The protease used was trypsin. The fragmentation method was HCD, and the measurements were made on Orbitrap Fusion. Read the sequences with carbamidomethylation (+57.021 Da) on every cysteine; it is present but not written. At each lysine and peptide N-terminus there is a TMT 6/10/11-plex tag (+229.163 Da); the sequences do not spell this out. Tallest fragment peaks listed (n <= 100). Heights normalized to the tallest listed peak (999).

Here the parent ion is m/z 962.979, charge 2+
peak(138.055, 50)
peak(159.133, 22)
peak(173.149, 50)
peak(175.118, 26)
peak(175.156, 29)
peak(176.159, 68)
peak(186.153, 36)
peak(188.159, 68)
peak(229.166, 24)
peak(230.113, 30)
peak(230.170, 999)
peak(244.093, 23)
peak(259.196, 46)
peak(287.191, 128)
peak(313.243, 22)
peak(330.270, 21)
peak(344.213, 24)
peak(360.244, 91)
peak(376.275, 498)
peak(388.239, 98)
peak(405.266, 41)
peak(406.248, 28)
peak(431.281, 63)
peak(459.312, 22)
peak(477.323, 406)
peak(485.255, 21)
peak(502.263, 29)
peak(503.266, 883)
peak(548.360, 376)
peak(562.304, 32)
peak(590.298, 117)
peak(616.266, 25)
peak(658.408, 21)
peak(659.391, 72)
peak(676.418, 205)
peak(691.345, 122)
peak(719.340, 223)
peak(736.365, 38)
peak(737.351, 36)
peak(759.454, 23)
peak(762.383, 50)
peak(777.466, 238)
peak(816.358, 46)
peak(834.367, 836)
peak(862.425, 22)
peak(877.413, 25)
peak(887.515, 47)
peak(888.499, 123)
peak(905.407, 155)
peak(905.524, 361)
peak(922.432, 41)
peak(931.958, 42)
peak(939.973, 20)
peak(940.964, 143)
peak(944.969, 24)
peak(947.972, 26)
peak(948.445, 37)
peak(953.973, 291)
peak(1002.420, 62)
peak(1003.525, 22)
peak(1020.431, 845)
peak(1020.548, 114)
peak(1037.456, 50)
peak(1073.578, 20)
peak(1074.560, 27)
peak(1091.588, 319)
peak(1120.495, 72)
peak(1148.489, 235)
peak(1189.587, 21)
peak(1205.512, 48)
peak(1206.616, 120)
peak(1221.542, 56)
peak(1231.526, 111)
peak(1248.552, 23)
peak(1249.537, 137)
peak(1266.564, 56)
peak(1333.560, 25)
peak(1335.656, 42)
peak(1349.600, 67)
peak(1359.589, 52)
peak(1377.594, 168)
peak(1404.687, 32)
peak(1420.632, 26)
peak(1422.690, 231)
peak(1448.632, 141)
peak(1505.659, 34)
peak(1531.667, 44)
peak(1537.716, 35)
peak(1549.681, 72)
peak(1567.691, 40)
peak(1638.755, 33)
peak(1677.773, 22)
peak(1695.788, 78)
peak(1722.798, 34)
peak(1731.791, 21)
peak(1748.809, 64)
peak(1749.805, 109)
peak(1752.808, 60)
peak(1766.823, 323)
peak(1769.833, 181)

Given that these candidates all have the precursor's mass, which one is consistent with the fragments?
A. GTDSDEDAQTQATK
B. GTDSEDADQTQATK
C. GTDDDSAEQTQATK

Pick B, GTDSEDADQTQATK.

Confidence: near certain, 99%
Peaks accounted for: {"int QT": 230.11, "tag ion": 230.17, "int DQ": 244.09, "a1": 259.20, "b1": 287.19, "a2": 360.24, "y1": 376.28, "b2": 388.24, "y2-H2O": 459.31, "y2": 477.32, "b3-H2O": 485.26, "y7-NH3 2+": 502.26, "b3": 503.27, "y3": 548.36, "a4": 562.30, "b4": 590.30, "y4-H2O": 658.41, "y4-NH3": 659.39, "y4": 676.42, "a5": 691.35, "b5": 719.34, "y5-H2O": 759.45, "y5": 777.47, "b6-H2O": 816.36, "b6": 834.37, "a7": 877.41, "y6-H2O": 887.52, "y6-NH3": 888.50, "b7": 905.41, "y6": 905.52, "p-H2O 2+": 953.97, "b8-H2O": 1002.42, "y7-NH3": 1003.53, "b8": 1020.43, "y7": 1020.55, "y8-H2O": 1073.58, "y8-NH3": 1074.56, "y8": 1091.59, "a9": 1120.50, "b9": 1148.49, "y9-NH3": 1189.59, "y9": 1206.62, "a10": 1221.54, "b10-H2O": 1231.53, "b10": 1249.54, "y10": 1335.66, "a11": 1349.60, "b11-H2O": 1359.59, "b11": 1377.59, "y11-H2O": 1404.69, "a12": 1420.63, "y11": 1422.69, "b12": 1448.63, "b13-H2O": 1531.67, "y12": 1537.72, "b13": 1549.68, "y13": 1638.76}